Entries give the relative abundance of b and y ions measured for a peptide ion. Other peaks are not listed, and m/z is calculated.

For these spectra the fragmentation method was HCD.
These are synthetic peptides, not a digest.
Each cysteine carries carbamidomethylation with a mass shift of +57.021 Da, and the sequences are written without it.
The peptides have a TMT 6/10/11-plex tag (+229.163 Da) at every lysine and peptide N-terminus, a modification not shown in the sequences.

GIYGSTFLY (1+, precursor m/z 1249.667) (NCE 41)
287.192 100 b1
400.276 56 b2
563.339 27 b3
620.361 29 b4
707.393 25 b5
808.440 7 b6

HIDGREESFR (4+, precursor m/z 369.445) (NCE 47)
175.119 100 y1
184.118 30 b1 2+
270.159 1 b5 3+
298.174 7 b3 2+
322.187 22 y2
326.684 1 b4 2+
367.229 91 b1
409.219 43 y3
412.206 2 y6 2+
440.717 22 y7 2+
480.313 3 b2
498.231 5 y8 2+
538.262 21 y4
595.340 3 b3
652.362 1 b4
667.305 24 y5

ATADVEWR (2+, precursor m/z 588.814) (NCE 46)
175.119 33 y1
301.207 14 b1
361.198 46 y2
402.255 11 b2
473.292 10 b3
490.241 3 y3
588.319 100 b4
589.309 40 y4
687.387 10 b5
704.336 2 y5
775.373 2 y6
816.430 7 b6
876.421 2 y7

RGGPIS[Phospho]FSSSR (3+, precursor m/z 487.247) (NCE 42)
175.119 73 y1
193.639 21 b1 2+
222.150 9 b2 2+
250.661 43 b3 2+
262.151 13 y2
292.145 1 y5 2+
299.187 87 b4 2+
349.183 33 y3
355.729 26 b5 2+
386.271 5 b1
436.215 100 y4
500.314 10 b3
583.283 36 y5
597.367 11 b4
710.451 5 b5

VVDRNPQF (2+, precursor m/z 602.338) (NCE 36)
166.086 14 y1
329.239 52 b1
350.221 80 b4 2+
391.198 52 y3
407.243 90 b5 2+
428.307 34 b2
455.769 24 b6 2+
519.798 38 b7 2+
543.334 90 b3
661.342 96 y5
699.435 28 b4
776.369 26 y6
813.478 12 b5
875.437 100 y7

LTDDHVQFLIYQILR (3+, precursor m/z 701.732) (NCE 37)
175.119 15 y1
288.203 4 y2
343.254 7 b1
401.287 3 y3
406.211 73 b5 2+
444.302 2 b2
455.745 19 b6 2+
519.775 37 b7 2+
529.346 5 y4
559.329 19 b3
593.309 14 b8 2+
649.851 5 b9 2+
674.356 100 b4
706.393 2 b10 2+
805.493 25 y6
811.415 26 b5
910.483 6 b6
918.577 21 y7
1065.646 29 y8
1193.704 33 y9
1292.772 7 y10

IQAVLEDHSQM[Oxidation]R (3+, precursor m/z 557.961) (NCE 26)
175.119 8 y1
322.154 3 y2
337.656 57 y5 2+
343.254 6 b1
395.169 57 y6 2+
450.213 13 y3
459.690 19 y7 2+
471.313 12 b2
516.232 29 y8 2+
542.350 73 b3
565.767 3 y9 2+
568.319 43 b8 2+
611.835 19 b9 2+
641.418 100 b4
665.314 5 y11 2+
674.304 31 y5
675.864 10 b10 2+
749.382 11 b11 2+
754.502 38 b5
789.331 32 y6
883.545 36 b6
918.373 36 y7
998.572 53 b7
1031.458 20 y8

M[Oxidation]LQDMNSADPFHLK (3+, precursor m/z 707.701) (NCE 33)
313.713 88 y3 2+
376.276 66 y1
377.206 4 b1
387.247 16 y4 2+
435.774 100 y5 2+
489.360 85 y2
490.290 3 b2
493.287 14 y6 2+
528.806 3 y7 2+
572.322 5 y8 2+
618.348 4 b3
626.419 49 y3
629.343 3 y9 2+
694.863 5 y10 2+
733.375 12 b4
752.377 1 y11 2+
773.487 12 y4
816.871 5 b12 2+
864.416 8 b5
870.540 36 y5
978.459 4 b6
985.567 5 y6
1056.604 1 y7
1065.491 3 b7
1251.555 14 b9
1257.679 1 y9
1495.676 1 b11